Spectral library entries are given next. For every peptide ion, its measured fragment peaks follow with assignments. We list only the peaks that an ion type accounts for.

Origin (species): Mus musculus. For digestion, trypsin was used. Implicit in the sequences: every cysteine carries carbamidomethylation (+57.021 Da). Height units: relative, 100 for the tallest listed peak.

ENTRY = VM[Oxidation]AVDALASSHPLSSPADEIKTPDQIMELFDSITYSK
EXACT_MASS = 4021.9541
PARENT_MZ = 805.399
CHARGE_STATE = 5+
m/e,Int. [%],assignment
1333.637,18,y11
1289.132,8,b25²⁺
1202.595,35,y10
1073.550,41,y9
1004.493,7,b20²⁺
960.467,100,y8
947.949,10,b19²⁺
897.458,11,b26³⁺
859.759,24,b25³⁺
817.069,13,b24³⁺
815.394,8,y21³⁺
813.398,73,y7
787.399,7,b8
741.868,8,b15²⁺
733.362,9,b15-H2O²⁺ M+1
732.861,9,b15-H2O²⁺
716.365,9,b7
698.370,43,y6
667.327,7,y11²⁺
611.340,13,y5
603.281,8,b6
532.244,9,b5
498.255,48,y4
454.227,9,int. PDQI
417.216,27,b4
397.208,32,y3
389.222,19,a4
374.177,10,int. IME
341.145,14,int. PDQ
318.148,62,b3
261.090,38,int. ME
247.111,71,b2
234.145,29,y2
233.096,12,int. ME-CO
215.139,10,int. IT
183.113,9,b2-CH4SO
147.113,14,y1
136.076,11,imm. Y
129.102,21,y1-H2O
120.081,58,imm. F
104.053,52,imm. M
102.055,16,imm. E
101.071,11,imm. Q
Estimated probability: 99%

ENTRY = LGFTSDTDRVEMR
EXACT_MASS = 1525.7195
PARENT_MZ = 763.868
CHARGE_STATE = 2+
m/e,Int. [%],assignment
1396.615,6,y12-NH3
1352.609,13,b12
1324.621,5,a12
1221.573,57,b11
1192.519,14,y10-NH3
1091.476,21,y9-NH3
1004.443,9,y8-NH3
993.465,5,b9
889.418,9,y7-NH3
837.367,6,b8
788.371,5,y6-NH3
754.861,41,prec-H2O²⁺
707.327,9,y12²⁺
690.371,21,y5
678.816,8,y11²⁺
673.344,7,y5-NH3
670.307,4,y11-NH3²⁺
605.283,8,y10²⁺
534.270,11,y4
453.726,60,y7²⁺
435.204,6,y3
419.228,4,b4
318.181,9,b3
306.159,100,y2
289.132,7,y2-NH3
249.123,5,int. FT
175.119,47,y1
171.113,11,b2
158.092,7,y1-NH3
143.117,5,a2
120.081,48,imm. F
112.087,6,imm. R-NH3
102.055,5,imm. E
Estimated probability: 99%

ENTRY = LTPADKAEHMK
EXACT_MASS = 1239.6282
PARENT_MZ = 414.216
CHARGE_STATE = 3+
m/e,Int. [%],assignment
929.455,17,y8
858.416,19,y7
743.392,10,y6
615.291,18,y5
513.755,49,y9²⁺
465.230,17,y8²⁺
429.712,9,y7²⁺
342.839,28,y9³⁺
284.126,10,int. PAD
278.154,16,y2
215.139,35,b2
197.128,17,b2-H2O
187.144,62,a2
147.113,66,y1
130.086,35,y1-NH3
129.102,100,y1-H2O
110.072,25,imm. H
102.055,23,imm. E
Estimated probability: 99%

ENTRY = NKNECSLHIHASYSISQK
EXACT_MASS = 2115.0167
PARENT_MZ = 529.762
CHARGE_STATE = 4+
m/e,Int. [%],assignment
1020.511,8,y9
883.454,6,y8
812.874,7,b14-NH3²⁺
812.411,21,y7
725.378,18,y6
696.337,17,b12²⁺
687.818,7,b12-NH3²⁺
687.331,11,b12-H2O²⁺
644.302,6,b11-NH3²⁺
635.830,8,y11²⁺
617.297,20,b10²⁺
608.787,8,b10-NH3²⁺
562.321,37,y5
510.761,7,y9²⁺
492.226,8,b8²⁺
486.235,8,b4
475.285,16,y4
464.557,7,b12³⁺
411.866,11,b10³⁺
362.203,42,y3
258.143,15,y2-NH3
251.150,11,int. LH
226.118,12,b2-NH3
223.155,7,int. LH-CO
216.098,18,int. SQ
201.123,12,int. SL
173.128,17,int. SL-CO
147.113,51,y1
136.076,67,imm. Y
130.086,36,y1-NH3
129.102,100,y1-H2O
110.072,60,imm. H
102.055,7,imm. E
101.071,11,imm. Q
Estimated probability: 99%

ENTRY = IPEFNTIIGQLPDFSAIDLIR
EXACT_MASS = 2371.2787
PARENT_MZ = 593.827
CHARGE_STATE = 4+
m/e,Int. [%],assignment
1259.698,6,y11
1226.684,6,b11
1146.613,81,y10
1113.592,17,b10
1049.562,22,y9
934.536,30,y8
928.512,12,b8
815.429,34,b7
798.410,15,b7-NH3
797.420,16,b7-H2O
787.464,48,y7
769.452,6,y7-H2O
702.344,68,b6
700.436,45,y6
684.334,43,b6-H2O
674.350,8,a6
629.398,62,y5
601.296,13,b5
589.259,11,int. PEFNT
573.809,19,y10²⁺
518.225,6,int. PDFSA
516.314,100,y4
488.210,16,int. PEFN
487.253,6,b4
447.185,7,int. PDFS
412.256,9,int. IIGQ
401.286,53,y3
384.260,8,y3-NH3
374.171,13,int. PEF
360.156,15,int. PDF
340.188,6,b3
326.171,6,int. LPD
315.202,6,y5²⁺
299.171,54,int. IGQ
288.203,12,y2
271.176,13,y2-NH3
229.118,7,int. ID
227.102,9,int. PE
213.087,55,int. PD
186.087,50,int. GQ
185.092,13,int. PD-CO
183.149,5,a2
175.119,29,y1
171.113,7,int. IG
120.081,53,imm. F
101.071,16,imm. Q
Estimated probability: 99%